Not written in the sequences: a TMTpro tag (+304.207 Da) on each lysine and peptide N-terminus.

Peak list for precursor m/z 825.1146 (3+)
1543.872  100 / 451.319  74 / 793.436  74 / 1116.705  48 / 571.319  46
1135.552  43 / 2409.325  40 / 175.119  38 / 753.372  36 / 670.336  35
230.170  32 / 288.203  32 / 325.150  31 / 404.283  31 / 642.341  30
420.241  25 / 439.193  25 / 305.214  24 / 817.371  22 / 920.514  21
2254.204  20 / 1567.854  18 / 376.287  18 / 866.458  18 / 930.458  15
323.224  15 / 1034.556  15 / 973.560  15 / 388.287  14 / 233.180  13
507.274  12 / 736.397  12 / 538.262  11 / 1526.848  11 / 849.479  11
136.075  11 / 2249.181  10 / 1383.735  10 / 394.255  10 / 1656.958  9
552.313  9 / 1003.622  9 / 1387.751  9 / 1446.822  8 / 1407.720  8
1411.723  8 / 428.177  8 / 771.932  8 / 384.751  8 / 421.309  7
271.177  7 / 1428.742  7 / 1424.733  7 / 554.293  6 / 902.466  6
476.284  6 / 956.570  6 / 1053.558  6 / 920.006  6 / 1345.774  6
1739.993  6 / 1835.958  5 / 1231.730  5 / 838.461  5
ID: DSYM(+15.99)IPTNDLKPGELR (near certain, 99%)
PTMs: oxidation on M4 | Calculated mass: 2472.3180 Da | Matched intensity: 47% | Bond coverage: 13 of 15 | Residues whose order the peaks leave open: P12-E14
Peak annotations: y1 at 175.12, y2 at 288.20, y5 at 571.32, y6 at 1003.62, y7 at 1116.71, y8 at 1231.73, y9 at 1345.77, y10 at 1446.82, y11 at 1543.87, y12 at 1656.96, b1 at 420.24, b2 at 507.27, b3 at 670.34, b4 at 817.37, b5 at 930.46, y2-NH3 at 271.18, y5-NH3 at 554.29, y11-NH3 at 1526.85, y13-CH4SO at 1739.99, b4-CH4SO at 753.37, b5-CH4SO at 866.46, a3 at 642.34, a5 at 902.47, internal PTND at 428.18, internal PTNDLK at 973.56, imm Y at 136.08, intact tag at 305.21

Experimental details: Taxon: Mus musculus. The sample: strain: C57BL/6J; genotype: wild type; mixed in run: ages 6, 15, 24 and 30 months. The proteins were cleaved with trypsin. Mass spectrometer used: Orbitrap Fusion Lumos.